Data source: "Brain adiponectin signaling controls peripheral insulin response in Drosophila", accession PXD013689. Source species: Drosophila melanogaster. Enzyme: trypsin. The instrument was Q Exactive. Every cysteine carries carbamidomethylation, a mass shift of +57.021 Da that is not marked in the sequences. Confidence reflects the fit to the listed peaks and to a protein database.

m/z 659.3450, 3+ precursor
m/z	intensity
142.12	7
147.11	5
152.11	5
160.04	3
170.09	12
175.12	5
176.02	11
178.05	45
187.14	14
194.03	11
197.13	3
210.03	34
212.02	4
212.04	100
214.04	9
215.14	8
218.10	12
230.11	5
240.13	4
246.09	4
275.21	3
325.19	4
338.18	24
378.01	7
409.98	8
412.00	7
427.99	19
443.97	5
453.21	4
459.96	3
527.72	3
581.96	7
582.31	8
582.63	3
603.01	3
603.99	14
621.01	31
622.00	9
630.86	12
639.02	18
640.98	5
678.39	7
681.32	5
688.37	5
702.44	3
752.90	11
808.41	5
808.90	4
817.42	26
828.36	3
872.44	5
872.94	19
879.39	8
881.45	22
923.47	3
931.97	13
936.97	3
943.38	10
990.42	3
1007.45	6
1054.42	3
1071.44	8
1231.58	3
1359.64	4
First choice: LTQEEDARNQLFQQKK
Confidence: confident, 99%
Modifications: none; Calculated monoisotopic mass: 1975.0123 Da; Mass error: +0.4 ppm; Matched intensity: 24%; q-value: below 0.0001; Neutral mass: 1975.013 Da
Annotation:
mz,ion
147.11,y1
187.14,a2
197.13,b2-H2O
215.14,b2
275.21,y2
325.19,b3-H2O
630.86,y10^2
678.39,y5
688.37,y11^2
752.90,y12^2
808.41,y13-H2O^2
808.90,y13-NH3^2
817.42,y13^2
872.44,y14-H2O^2
872.94,y14-NH3^2
881.45,y14^2
931.97,y15^2